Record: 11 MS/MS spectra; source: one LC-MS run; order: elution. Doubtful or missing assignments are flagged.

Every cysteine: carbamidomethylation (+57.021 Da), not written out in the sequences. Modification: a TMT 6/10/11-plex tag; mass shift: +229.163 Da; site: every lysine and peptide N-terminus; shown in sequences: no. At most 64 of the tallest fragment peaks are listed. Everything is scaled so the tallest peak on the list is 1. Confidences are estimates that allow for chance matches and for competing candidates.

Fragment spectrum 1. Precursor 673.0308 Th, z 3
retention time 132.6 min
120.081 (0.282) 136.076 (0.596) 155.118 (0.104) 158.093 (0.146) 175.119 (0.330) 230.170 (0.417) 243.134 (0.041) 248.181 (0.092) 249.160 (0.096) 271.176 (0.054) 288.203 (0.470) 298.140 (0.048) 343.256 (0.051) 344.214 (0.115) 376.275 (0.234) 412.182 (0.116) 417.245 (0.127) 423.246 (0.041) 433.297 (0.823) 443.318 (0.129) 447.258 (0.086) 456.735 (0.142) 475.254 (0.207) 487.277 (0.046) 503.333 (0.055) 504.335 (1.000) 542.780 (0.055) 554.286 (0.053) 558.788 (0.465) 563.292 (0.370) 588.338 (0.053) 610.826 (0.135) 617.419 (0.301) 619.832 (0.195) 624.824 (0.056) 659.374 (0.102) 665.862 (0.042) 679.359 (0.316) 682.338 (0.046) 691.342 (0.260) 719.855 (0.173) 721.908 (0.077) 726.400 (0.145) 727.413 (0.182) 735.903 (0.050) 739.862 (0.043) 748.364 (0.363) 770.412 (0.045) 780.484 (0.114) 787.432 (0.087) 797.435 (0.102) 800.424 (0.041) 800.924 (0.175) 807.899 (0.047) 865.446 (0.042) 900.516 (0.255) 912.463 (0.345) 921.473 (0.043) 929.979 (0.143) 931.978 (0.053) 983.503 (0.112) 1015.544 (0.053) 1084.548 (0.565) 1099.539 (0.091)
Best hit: NMIREQDLQLEELR via the M+1 peak
ID confidence: high, 99%
Elemental formula: C82[13C]4H147N24[15N]O28S
Explained intensity: 33%
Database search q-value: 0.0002
Order taken from the database: R4-Q6
Ion assignments:
158.093  y1-NH3
175.119  y1
230.170  tag ion
271.176  y2-NH3
288.203  y2
344.214  b1
417.245  y3
447.258  a2
475.254  b2
558.788  b7 2+
588.338  b3
659.374  y5
679.359  b9 2+
727.413  b4-NH3
735.903  b10 2+
770.412  y6-NH3
787.432  y6
800.424  b11 2+
800.924  b11 2+ iso1
900.516  y7
1015.544  y8
1099.539  b7-NH3

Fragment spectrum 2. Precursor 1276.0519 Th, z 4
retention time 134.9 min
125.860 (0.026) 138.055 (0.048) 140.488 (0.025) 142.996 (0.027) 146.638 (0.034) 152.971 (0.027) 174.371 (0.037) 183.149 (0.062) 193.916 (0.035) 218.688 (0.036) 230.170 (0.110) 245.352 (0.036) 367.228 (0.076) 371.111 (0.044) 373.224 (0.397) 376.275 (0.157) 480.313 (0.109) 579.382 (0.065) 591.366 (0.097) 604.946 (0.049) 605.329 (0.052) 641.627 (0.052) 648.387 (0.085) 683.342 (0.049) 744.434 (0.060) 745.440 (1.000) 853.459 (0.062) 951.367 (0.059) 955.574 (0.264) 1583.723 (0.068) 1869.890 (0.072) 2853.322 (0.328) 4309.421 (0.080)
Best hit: HLVCNGDQDCLDGSDEDDCEDVRAIDEDCSQYEPIPGSQK via the M+2 peak
ID confidence: low, 40%
Alternative assignments: HLVCN[Deamidated]GDQDCLDGSDEDDCEDVRAIDEDCSQYEPIPGSQK via the M+1 peak, very low, 10%; HLVCNGDQ[Deamidated]DCLDGSDEDDCEDVRAIDEDCSQYEPIPGSQK via the M+1 peak, very low, 5%; HLVCNGDQDCLDGSDEDDCEDVRAIDEDCSQ[Deamidated]YEPIPGSQK via the M+1 peak, very low, 5%; another sequence or form, low, 40%
Ion assignments (best match):
230.170  tag ion
367.228  b1
373.224  y5 2+
376.275  y1
480.313  b2
579.382  b3
591.366  y3
648.387  y4
745.440  y5
853.459  b5
955.574  y7

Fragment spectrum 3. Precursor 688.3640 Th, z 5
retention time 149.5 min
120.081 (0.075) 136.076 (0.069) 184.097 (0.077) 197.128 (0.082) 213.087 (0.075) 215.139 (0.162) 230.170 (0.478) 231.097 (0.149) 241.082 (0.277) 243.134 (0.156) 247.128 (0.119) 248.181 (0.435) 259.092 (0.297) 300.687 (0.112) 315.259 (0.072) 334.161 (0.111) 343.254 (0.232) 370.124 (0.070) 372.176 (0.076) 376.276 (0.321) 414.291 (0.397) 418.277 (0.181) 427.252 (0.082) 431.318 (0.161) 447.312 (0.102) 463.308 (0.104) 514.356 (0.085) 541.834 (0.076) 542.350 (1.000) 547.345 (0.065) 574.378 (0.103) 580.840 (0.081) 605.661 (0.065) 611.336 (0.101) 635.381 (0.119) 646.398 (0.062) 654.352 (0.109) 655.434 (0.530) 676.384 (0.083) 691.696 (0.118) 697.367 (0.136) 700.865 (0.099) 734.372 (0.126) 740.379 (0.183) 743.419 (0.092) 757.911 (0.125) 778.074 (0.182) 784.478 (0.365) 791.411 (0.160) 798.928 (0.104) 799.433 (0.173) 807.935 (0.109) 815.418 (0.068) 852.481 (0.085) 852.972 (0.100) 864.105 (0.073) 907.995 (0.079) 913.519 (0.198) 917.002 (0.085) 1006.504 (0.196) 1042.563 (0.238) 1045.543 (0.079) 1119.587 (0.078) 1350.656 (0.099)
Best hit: IAQLEEELEEEQSNM[Oxidation]ELLNDRFRK
ID confidence: fairly high, 85%
Alternative assignments: another sequence or form, very low, 15%
Elemental formula: C141[13C]8H243N37[15N]2O51S
Explained intensity: 42%
Order taken from the database: L8-D20, R21-R23
Ion assignments:
120.081  Imm-F
230.170  tag ion
315.259  a1
343.254  b1
372.176  internal LEE
376.276  y1
414.291  b2
418.277  y4 2+
514.356  a3
542.350  b3
580.840  y7-NH3 2+
655.434  b4
784.478  b5
913.519  b6
1042.563  b7

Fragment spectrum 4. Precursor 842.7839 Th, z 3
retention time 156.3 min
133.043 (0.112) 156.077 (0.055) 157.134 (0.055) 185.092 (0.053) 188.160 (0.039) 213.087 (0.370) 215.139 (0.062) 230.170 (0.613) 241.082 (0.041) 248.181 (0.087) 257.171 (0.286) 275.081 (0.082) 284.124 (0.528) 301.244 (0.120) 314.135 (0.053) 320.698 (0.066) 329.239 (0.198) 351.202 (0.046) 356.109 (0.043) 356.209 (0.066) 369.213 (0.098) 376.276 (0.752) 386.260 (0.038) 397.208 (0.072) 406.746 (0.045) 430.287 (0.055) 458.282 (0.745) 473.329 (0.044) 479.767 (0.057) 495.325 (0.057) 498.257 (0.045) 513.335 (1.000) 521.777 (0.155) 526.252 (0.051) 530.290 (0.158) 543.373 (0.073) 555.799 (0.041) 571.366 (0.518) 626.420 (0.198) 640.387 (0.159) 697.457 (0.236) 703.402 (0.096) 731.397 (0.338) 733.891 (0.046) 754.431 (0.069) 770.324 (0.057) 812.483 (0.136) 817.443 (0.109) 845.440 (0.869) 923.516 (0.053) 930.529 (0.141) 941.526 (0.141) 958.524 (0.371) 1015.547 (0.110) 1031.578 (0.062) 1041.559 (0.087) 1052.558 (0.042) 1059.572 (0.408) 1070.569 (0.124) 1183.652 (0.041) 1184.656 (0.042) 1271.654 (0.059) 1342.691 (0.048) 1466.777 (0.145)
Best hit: VEICNLTPDALEEDAIHK via the M+1 peak
ID confidence: high, 99%
Elemental formula: C104[13C]8H183N25[15N]2O36S
Explained intensity: 86%
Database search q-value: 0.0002
Order taken from the database: P8-D9
Ion assignments:
133.043  Imm-C(cam)
185.092  internal PD-CO
213.087  internal PD
215.139  internal LT
230.170  tag ion
257.171  y2 2+
275.081  internal CN
284.124  internal PDA
301.244  a1
314.135  internal TPD
329.239  b1
376.276  y1
397.208  internal PDAL
406.746  y5 2+
430.287  a2
458.282  b2
495.325  y2-H2O
513.335  y2
526.252  internal PDALE
543.373  a3
571.366  b3
626.420  y3
697.457  y4
703.402  a4
731.397  b4
733.891  y11 2+
812.483  y5
817.443  a5
845.440  b5
923.516  y6-H2O
930.529  a6
941.526  y6
958.524  b6
1031.578  a7
1041.559  b7-H2O
1052.558  y7-H2O
1059.572  b7
1070.569  y7
1183.652  y8
1184.656  y8 iso1
1271.654  b9
1342.691  b10
1466.777  y11

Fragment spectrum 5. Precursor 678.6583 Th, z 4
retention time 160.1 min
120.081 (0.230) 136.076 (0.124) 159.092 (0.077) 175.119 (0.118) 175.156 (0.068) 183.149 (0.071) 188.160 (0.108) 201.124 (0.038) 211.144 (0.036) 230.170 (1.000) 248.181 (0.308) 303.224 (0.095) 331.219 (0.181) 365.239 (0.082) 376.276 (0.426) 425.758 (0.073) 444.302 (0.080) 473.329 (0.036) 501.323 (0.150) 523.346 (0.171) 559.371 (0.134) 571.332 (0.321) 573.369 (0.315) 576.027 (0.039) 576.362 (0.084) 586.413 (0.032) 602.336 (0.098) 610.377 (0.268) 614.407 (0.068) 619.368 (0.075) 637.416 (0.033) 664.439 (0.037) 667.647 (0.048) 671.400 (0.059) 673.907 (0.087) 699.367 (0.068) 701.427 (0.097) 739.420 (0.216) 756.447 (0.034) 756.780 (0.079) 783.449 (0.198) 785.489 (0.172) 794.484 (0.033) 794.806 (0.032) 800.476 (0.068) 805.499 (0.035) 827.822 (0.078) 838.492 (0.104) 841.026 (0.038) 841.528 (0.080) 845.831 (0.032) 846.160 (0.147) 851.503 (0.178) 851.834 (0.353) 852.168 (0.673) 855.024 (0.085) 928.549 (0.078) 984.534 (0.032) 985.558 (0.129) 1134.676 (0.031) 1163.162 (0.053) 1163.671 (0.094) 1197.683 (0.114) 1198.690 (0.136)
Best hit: TLGLSSKPIVDRFVESFK via the M+1 peak
ID confidence: high, 99%
Elemental formula: C117[13C]12H211N26[15N]3O33
Explained intensity: 56%
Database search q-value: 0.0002
Order taken from the database: S5-K7, P8-D11
Ion assignments:
120.081  Imm-F
183.149  internal PI-CO
201.124  internal LS
211.144  internal PI
230.170  tag ion
303.224  a1
331.219  b1
376.276  y1
444.302  b2
473.329  a3
501.323  b3
523.346  y2
571.332  y7 2+
573.369  b7 2+
576.027  b12 3+
576.362  b12 3+ iso1
586.413  a4
610.377  y3
614.407  b4
673.907  p-H2O 4+
739.420  y4
756.447  y16 3+
756.780  y16 3+ iso1
783.449  y11 2+
785.489  b11 2+
838.492  y5
855.024  b12-NH3 2+
928.549  b13-NH3 2+
985.558  y6

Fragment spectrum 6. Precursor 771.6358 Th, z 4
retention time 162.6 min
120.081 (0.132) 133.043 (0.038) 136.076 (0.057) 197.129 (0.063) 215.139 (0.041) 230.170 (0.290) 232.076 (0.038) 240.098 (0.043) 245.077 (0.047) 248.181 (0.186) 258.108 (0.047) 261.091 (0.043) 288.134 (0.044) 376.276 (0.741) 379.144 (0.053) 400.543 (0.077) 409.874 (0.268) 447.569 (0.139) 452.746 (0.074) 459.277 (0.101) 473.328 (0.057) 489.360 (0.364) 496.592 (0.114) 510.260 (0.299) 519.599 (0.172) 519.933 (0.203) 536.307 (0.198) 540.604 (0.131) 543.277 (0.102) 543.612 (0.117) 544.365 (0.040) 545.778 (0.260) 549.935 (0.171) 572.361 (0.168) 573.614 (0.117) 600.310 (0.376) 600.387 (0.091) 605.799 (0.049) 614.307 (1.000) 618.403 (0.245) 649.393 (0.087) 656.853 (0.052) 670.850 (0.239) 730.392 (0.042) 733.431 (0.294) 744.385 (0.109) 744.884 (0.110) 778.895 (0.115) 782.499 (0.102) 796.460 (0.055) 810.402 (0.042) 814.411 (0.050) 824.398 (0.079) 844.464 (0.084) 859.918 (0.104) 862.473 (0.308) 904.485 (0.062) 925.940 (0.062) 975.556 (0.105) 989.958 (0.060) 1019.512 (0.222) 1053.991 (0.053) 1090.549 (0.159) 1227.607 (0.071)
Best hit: RFQQDDAHIFCAMEQIEDEIK via the M+2 peak
ID confidence: high, 99%
Elemental formula: C128[13C]8H211N33[15N]2O42S2
Explained intensity: 71%
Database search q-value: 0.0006
Order taken from the database: R1-D5, M13-E14
Ion assignments:
120.081  Imm-F
133.043  Imm-C(cam)
230.170  tag ion
232.076  internal CA
240.098  internal EQ-H2O
245.077  internal ED
258.108  internal EQ
261.091  internal ME
376.276  y1
379.144  internal FCA
409.874  b8 3+
447.569  b9 3+
452.746  b5 2+
489.360  y2
496.592  b10 3+
510.260  b6 2+
545.778  b7 2+
549.935  b11 3+
573.614  b12 3+
600.387  y3-H2O
605.799  b8-NH3 2+
614.307  b8 2+
618.403  y3
670.850  b9 2+
733.431  y4
744.385  b10 2+
744.884  b10 2+ iso1
824.398  b11 2+
844.464  y5-H2O
859.918  b12 2+
862.473  y5
904.485  b5
975.556  y6
989.958  b14 2+
1019.512  b6
1053.991  b15 2+
1090.549  b7
1227.607  b8

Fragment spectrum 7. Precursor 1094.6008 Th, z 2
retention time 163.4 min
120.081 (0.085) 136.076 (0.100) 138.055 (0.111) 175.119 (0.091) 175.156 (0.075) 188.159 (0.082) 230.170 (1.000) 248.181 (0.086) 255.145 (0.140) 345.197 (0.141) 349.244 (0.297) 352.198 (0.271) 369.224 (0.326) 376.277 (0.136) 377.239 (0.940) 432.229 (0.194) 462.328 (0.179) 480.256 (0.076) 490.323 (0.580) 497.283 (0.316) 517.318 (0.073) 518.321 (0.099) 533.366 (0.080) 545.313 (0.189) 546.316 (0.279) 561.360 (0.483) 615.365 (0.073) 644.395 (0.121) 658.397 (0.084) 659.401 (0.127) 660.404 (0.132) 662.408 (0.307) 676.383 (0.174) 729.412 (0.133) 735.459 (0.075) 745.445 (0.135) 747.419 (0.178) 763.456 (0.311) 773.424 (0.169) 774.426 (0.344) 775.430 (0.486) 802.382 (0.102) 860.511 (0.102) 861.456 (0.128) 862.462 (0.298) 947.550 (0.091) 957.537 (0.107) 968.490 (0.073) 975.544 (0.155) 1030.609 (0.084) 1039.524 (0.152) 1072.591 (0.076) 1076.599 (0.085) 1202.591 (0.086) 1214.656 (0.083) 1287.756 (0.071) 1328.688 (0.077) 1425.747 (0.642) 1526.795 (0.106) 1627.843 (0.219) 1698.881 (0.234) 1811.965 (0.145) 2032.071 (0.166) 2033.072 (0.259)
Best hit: FLATTPNSLLVSW[Dioxidation]QPPR
ID confidence: fairly high, 90%
Elemental formula: C98[13C]4H159N24[15N]O28
Explained intensity: 59%
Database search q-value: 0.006
Order taken from the database: S8-L10, S12-W13
Ion assignments:
120.081  Imm-F
175.119  y1
230.170  tag ion
255.145  y2-NH3
349.244  a1
352.198  y3-NH3
369.224  y3
377.239  b1
462.328  a2
480.256  y4-NH3
490.323  b2
497.283  y4
533.366  a3
561.360  b3
644.395  b4-H2O
662.408  b4
735.459  a5
745.445  b5-H2O
763.456  b5
802.382  y6
860.511  b6
1214.656  y10
1287.756  b10
1328.688  y11
1425.747  y12
1526.795  y13
1627.843  y14
1698.881  y15
1811.965  y16

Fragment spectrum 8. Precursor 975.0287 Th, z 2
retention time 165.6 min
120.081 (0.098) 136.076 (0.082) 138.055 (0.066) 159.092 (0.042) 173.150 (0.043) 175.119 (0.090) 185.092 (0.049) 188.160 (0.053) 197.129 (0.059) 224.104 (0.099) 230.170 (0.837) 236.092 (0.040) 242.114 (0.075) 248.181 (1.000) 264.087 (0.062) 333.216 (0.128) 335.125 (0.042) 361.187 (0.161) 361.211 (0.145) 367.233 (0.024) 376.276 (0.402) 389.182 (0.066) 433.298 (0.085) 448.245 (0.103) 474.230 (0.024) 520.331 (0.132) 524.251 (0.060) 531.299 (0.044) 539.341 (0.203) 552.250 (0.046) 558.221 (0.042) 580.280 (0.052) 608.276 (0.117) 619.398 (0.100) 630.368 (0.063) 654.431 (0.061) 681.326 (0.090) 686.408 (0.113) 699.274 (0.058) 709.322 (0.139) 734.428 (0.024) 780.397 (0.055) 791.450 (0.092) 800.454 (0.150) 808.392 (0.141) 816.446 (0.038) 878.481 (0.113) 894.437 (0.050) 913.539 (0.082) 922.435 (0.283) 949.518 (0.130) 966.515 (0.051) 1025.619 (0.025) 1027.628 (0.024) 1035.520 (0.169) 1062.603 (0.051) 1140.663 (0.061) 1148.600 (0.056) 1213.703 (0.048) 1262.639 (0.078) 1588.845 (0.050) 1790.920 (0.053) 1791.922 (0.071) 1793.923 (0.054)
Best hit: MSCTVNLLNFYK via the M+1 peak
ID confidence: high, 99%
Elemental formula: C82[13C]8H144N18[15N]2O23S2
Explained intensity: 51%
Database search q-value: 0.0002
Order taken from the database: none
Ion assignments:
120.081  Imm-F
136.076  Imm-Y
230.170  tag ion
333.216  a1
361.211  b1
376.276  y1
448.245  b2
539.341  y2
580.280  a3
608.276  b3
681.326  a4
686.408  y3
709.322  b4
780.397  a5
800.454  y4
808.392  b5
894.437  a6
913.539  y5
922.435  b6
1035.520  b7
1140.663  y7
1148.600  b8
1262.639  b9

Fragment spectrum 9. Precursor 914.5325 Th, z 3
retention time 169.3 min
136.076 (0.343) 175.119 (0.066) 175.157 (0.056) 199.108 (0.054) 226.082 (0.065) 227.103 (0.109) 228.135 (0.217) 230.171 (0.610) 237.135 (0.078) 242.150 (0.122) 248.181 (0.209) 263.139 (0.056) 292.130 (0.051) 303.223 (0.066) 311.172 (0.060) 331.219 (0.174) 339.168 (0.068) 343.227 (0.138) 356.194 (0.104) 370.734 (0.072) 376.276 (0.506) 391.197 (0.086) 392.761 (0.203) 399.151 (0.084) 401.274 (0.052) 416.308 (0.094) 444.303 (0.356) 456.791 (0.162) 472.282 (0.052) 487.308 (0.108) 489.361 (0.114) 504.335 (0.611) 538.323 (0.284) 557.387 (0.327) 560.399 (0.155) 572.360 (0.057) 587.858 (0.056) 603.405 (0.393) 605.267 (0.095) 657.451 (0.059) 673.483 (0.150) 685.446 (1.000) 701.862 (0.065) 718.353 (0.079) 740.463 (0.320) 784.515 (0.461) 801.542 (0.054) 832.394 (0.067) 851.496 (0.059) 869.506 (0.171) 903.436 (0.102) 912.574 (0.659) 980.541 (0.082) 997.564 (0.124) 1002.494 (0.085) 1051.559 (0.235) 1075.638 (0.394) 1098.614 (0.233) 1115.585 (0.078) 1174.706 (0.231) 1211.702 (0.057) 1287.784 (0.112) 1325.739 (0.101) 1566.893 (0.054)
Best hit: TILQVQYVLQNLTQEHVQK via the M+1 peak
ID confidence: high, 99%
Elemental formula: C118[13C]8H208N30[15N]2O35
Explained intensity: 74%
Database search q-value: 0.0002
Order taken from the database: none
Ion assignments:
136.076  Imm-Y
228.135  internal QV
230.171  tag ion
237.135  internal HV
242.150  internal LQ
263.139  internal YV
292.130  internal QY
303.223  a1
331.219  b1
356.194  internal QVQ
370.734  y4 2+
376.276  y1
391.197  internal VQY
416.308  a2
444.303  b2
487.308  y2-NH3
504.335  y2
557.387  b3
603.405  y3
657.451  a4
685.446  b4
740.463  y4
784.515  b5
851.496  y5-H2O
869.506  y5
912.574  b6
980.541  y6-NH3
997.564  y6
1075.638  b7
1098.614  y7
1174.706  b8
1211.702  y8
1287.784  b9
1325.739  y9
1566.893  y11

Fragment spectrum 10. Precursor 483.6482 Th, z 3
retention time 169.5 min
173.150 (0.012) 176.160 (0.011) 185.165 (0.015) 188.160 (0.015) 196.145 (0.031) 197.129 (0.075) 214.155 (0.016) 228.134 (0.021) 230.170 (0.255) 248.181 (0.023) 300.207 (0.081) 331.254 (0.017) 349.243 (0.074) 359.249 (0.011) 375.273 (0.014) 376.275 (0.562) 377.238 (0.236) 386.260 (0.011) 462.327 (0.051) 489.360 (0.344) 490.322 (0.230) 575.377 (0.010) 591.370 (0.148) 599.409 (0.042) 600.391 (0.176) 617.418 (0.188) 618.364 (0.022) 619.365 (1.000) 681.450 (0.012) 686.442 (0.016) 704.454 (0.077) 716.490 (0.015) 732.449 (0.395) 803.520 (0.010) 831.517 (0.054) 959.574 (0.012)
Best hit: FLELVQLK via the M+1 peak
ID confidence: high, 99%
Elemental formula: C64[13C]8H120N12[15N]2O16
Explained intensity: 91%
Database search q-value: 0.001
Order taken from the database: none
Ion assignments:
228.134  internal VQ
230.170  tag ion
349.243  a1
359.249  y1-NH3
376.275  y1
377.238  b1
462.327  a2
489.360  y2
490.322  b2
591.370  a3
599.409  y3-H2O
600.391  y3-NH3
617.418  y3
619.365  b3
704.454  a4
716.490  y4
732.449  b4
803.520  a5
831.517  b5
959.574  b6

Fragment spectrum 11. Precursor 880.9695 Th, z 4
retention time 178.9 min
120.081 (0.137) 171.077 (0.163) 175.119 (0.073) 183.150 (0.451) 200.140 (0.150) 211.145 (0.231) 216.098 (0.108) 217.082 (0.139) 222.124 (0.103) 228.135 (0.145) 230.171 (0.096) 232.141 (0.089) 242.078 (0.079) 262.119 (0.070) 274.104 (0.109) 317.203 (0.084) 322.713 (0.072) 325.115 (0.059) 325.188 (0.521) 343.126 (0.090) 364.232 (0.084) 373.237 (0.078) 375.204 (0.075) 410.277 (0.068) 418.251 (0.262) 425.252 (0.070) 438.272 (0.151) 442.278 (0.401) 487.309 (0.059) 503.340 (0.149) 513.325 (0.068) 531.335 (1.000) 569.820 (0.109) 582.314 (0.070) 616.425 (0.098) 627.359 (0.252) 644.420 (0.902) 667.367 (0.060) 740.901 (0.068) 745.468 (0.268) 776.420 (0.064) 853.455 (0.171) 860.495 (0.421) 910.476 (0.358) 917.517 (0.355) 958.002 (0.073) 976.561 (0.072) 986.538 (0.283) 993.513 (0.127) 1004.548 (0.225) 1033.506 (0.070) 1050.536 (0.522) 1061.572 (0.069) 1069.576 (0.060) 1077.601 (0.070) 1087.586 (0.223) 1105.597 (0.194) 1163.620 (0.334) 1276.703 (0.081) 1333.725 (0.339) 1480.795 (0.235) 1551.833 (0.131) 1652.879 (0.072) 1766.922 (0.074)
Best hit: STLITDGSTPINLFNTAFGLLGM[Oxidation]GPEGQPLGR via the M+1 peak
ID confidence: medium, 80%
Alternative assignments: another sequence or form, very low, 20%
Ion assignments:
120.081  Imm-F
175.119  y1
183.150  internal PI-CO
200.140  internal IN-CO
211.145  internal PI
216.098  internal NT
217.082  internal TD
228.135  internal IN
230.171  tag ion
232.141  y2
262.119  internal FN
274.104  internal TDG
317.203  b1
325.188  internal PIN
375.204  internal NLF
418.251  b2
425.252  y4-NH3
438.272  internal PINL
442.278  y4
503.340  a3
513.325  b3-H2O
531.335  b3
616.425  a4
627.359  y6
644.420  b4
745.468  b5
853.455  y8
860.495  b6
910.476  y9
917.517  b7
986.538  b8-H2O
993.513  y10-CH4SO
1004.548  b8
1050.536  y11-CH4SO
1077.601  a9
1087.586  b9-H2O
1105.597  b9
1163.620  y12-CH4SO
1276.703  y13-CH4SO
1333.725  y14-CH4SO
1480.795  y15-CH4SO
1551.833  y16-CH4SO
1652.879  y17-CH4SO
1766.922  y18-CH4SO

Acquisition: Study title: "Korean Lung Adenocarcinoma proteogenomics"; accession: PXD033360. Material from Homo sapiens was analysed. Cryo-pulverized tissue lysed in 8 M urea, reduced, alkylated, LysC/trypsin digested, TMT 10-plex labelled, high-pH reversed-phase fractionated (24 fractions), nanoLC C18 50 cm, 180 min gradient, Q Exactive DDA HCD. Conditions of this sample: material: lung tissue; clinical group: never-smoker lung adenocarcinoma without EGFR or ALK alteration; extract: tryptic peptides, high-pH reversed-phase fraction, global proteome; fraction: 3. Protease for the digest: trypsin. Tandem mass spectra were obtained on Q Exactive by means of HCD fragmentation.